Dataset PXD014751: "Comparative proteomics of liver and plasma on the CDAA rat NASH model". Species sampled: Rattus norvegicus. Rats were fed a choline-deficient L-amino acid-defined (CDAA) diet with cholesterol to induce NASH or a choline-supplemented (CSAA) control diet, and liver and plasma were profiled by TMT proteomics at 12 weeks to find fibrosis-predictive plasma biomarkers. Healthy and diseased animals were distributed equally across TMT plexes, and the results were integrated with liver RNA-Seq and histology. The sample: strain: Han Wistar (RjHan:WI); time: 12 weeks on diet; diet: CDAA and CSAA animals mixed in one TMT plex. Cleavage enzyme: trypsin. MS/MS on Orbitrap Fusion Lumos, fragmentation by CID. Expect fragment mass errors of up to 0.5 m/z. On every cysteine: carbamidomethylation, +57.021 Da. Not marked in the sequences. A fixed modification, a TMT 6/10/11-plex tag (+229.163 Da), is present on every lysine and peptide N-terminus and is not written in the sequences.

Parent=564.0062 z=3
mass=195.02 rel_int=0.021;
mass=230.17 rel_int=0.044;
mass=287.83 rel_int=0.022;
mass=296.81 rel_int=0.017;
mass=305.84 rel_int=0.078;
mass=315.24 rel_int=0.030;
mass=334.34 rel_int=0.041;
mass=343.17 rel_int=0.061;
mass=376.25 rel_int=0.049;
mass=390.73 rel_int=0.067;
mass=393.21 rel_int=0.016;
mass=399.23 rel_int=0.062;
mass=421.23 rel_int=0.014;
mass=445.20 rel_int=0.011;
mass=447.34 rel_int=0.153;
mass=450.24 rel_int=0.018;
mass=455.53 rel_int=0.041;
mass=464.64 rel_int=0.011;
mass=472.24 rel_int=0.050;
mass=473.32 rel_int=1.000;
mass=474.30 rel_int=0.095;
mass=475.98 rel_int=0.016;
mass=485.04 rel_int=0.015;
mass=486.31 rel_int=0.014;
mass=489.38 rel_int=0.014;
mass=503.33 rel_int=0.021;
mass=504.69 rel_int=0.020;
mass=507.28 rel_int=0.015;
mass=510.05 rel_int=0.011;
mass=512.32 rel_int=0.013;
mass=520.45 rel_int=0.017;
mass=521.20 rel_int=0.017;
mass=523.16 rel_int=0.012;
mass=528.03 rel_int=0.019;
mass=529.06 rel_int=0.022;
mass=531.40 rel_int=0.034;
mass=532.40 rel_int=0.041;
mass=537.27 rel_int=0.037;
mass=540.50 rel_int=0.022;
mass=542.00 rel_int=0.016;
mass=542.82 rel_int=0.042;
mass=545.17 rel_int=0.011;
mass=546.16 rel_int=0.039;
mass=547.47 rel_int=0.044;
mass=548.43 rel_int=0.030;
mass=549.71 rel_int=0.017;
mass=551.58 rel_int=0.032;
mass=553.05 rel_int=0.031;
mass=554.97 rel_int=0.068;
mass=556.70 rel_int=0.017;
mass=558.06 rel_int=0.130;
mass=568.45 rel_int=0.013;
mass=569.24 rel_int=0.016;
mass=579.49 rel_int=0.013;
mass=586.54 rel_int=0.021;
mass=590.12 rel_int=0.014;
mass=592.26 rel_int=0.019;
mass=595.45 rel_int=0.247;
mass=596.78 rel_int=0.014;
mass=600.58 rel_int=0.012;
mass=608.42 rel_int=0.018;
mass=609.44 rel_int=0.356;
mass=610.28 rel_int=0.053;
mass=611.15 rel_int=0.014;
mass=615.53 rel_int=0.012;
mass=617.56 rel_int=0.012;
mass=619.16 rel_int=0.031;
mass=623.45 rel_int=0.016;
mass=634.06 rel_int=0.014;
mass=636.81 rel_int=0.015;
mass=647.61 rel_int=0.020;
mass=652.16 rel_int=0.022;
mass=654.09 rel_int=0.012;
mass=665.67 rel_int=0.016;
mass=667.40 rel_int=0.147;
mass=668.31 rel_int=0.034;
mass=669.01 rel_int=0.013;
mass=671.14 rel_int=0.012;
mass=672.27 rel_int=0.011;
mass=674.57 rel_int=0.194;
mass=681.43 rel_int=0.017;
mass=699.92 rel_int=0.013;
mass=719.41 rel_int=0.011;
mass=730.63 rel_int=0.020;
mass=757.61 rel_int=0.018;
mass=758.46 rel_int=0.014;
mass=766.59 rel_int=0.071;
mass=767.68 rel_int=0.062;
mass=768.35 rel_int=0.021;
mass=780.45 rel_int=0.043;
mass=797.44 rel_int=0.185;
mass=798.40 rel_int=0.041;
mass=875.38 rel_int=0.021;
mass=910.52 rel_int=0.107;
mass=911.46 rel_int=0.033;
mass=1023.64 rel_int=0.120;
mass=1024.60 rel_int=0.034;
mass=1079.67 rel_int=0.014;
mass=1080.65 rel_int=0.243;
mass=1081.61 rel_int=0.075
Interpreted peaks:
ion	m/z
y1 +K	376.25
y2 +P	473.32
y4 +GH	667.40
y5 +L	780.45
y6(2+) +L	447.34
y10(2+)	674.57
b1 +L	343.17
b5	797.44
b5(2+)	399.23
b6 +L	910.52
b7 +L	1023.64
b8 +G	1080.65
b9(2+) +H	609.44
b7-18(2+)	503.33
a1	315.24
precursor-18(3+)	558.06
y2 13C	474.30
y4 13C	668.31
b5 13C	798.40
b6 13C	911.46
b7 13C	1024.60
b8 13C	1081.61
Interpretation: LPQNDLLGHPK
Confidence: low
Runners-up: LPQNDILGHPK [low]; IPQNDLLGHPK [very low]
The I/L forms fit the peaks equally well.
Precursor neutral mass: 1688.997 Da